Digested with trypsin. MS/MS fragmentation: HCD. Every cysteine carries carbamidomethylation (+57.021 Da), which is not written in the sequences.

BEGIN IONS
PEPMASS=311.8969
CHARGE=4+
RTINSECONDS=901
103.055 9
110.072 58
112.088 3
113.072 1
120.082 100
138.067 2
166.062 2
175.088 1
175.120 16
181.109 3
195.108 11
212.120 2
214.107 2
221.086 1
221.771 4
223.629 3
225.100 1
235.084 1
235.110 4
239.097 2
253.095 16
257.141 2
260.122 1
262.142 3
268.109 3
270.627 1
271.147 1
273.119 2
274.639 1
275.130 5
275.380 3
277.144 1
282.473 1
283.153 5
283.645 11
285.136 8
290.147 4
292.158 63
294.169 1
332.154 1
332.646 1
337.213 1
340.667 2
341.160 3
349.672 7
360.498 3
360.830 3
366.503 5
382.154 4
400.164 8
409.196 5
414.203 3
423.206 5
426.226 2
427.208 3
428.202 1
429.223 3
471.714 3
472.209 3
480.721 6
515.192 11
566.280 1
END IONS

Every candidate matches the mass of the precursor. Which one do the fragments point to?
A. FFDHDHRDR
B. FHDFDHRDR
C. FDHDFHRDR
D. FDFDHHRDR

The answer is B. b and y ions that find a matching peak: 8 for A, 12 for B, 10 for C and 7 for D.

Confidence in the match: near certain
Fragment matches: 120.082 = imm F, 292.158 = y4^2+, 110.072 = imm H, 253.095 = HD internal, 175.120 = y1, 195.108 = y4^3+, 283.645 = y4-NH3^2+, 515.192 = HDFD internal, 400.164 = b3, 285.136 = b2, 349.672 = y5^2+, 480.721 = y7^2+, 409.196 = DHR internal, 275.130 = y8^4+, 366.503 = y8^3+, 423.206 = y6^2+, 283.153 = y4-H2O^2+, 382.154 = b3-H2O, 290.147 = y2, 341.160 = y5-NH3^2+, 223.629 = y3^2+, 429.223 = y3-NH3, 112.088 = imm R-NH3, 472.209 = y7-NH3^2+, 275.380 = y8^4+ isotope, 471.714 = y7-H2O^2+, 414.203 = y6-H2O^2+, 257.141 = a2, 340.667 = y5-H2O^2+, 273.119 = y2-NH3, 566.280 = y4-NH3, 294.169 = HR internal, 225.100 = HD-CO internal, 282.473 = y6^3+